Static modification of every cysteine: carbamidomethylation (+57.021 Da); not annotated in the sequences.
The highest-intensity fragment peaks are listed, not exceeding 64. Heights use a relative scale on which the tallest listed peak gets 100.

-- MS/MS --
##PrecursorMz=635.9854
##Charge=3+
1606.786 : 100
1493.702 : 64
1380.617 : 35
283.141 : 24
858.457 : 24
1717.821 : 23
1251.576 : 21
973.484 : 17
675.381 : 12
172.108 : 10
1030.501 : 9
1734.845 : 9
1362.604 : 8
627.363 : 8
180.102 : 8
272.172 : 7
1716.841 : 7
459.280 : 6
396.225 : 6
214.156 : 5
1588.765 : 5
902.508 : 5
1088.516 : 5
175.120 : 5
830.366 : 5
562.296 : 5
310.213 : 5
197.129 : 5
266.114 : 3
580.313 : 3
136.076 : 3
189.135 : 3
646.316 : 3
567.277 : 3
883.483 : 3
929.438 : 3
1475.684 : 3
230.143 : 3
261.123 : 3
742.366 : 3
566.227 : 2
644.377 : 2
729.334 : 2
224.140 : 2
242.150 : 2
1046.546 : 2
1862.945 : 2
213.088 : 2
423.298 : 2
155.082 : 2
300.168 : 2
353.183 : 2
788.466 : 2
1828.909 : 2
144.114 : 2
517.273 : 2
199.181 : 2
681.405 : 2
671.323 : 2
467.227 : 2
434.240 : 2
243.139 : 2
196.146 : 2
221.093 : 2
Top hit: [Carbamyl]-KQLLEYDDVANDQRR
Assignment confidence: 0.70
Other possibilities: K[Carbamyl]QLLEYDDVANDQRR (prob. 0.20)
Source protein: Protein translocase subunit SecA (secA, A0A6S5JML9)
Position in protein: 643-657
Organism: Enterobacter cloacae
Precursor neutral mass: 1904.934 Da
Annotation, taking the likeliest candidate: 1606.786 = y13; 1493.702 = y12; 1380.617 = y11; 283.141 = b2-NH3; 858.457 = y7; 1717.821 = y14-NH3; 1251.576 = y10; 973.484 = y8; 172.108 = b1; 1734.845 = y14; 1362.604 = y11-H2O; 272.172 = a2; 1716.841 = y14-H2O; 459.280 = y3; 396.225 = b3-NH3; 214.156 = internal QL-CO; 1588.765 = y13-H2O; 1088.516 = y9; 175.120 = y1; 136.076 = Imm-Y; 1475.684 = y12-H2O; 230.143 = y3^2; 742.366 = y6-NH3; 242.150 = internal QL; 300.168 = b2; 144.114 = a1; 671.323 = y5-NH3; 243.139 = internal LE

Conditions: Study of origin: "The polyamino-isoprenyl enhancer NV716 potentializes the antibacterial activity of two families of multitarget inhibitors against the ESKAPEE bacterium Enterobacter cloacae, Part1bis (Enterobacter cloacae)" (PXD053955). Organism(s): Enterobacter cloacae. Cells treated overnight with probe plus NV716 were bead-lysed, clicked to desthiobiotin-PEG3-azide and enriched on streptavidin. Proteins ran briefly into a NuPAGE gel and were trypsin digested. LC-MS/MS ran on a Q Exactive Plus with HCD, label-free quantification. Experimental condition: strain: ATCC 23355; material: cell lysate; extract: streptavidin enrichment of click-labelled proteins. Protein digestion was performed with trypsin. Data were collected on Q Exactive Plus. Where isotope peaks gave a fragment's charge, it was converted to its singly charged m/z.